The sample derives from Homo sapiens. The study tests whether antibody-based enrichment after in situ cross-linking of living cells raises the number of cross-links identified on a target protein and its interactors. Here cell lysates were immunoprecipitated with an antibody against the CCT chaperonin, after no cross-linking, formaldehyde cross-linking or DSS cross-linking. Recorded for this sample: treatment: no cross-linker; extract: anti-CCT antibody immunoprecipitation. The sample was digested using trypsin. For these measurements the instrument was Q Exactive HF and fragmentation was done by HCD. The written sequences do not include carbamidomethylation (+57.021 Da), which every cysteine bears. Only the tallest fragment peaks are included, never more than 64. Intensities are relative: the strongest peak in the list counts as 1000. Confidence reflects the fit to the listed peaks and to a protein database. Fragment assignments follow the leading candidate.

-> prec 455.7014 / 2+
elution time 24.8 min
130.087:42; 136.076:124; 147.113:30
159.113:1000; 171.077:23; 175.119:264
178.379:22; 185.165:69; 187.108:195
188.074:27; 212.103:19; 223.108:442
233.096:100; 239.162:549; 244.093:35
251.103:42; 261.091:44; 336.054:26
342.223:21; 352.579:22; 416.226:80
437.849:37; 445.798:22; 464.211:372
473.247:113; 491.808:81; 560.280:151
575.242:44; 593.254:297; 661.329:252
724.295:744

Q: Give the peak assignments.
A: 159.113 (a2); 175.119 (y1); 187.108 (b2); 233.096 (ME-CO internal); 261.091 (ME internal); 464.211 (y4); 575.242 (y5-H2O); 593.254 (y5); 724.295 (y6)

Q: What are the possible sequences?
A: {"SVMESSDR": "high"}

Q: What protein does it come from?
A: Nucleoporin NUP35 (NUP35, Q8NFH5), residues 247 to 254.

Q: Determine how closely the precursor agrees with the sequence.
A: Calc. m/z 455.7004, error +2.3 ppm.

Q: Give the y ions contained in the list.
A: y1, y4, y5 and y6.

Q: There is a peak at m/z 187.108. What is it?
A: That peak, m/z 187.108, is b2: the first 2 residues (SV), charge 1+.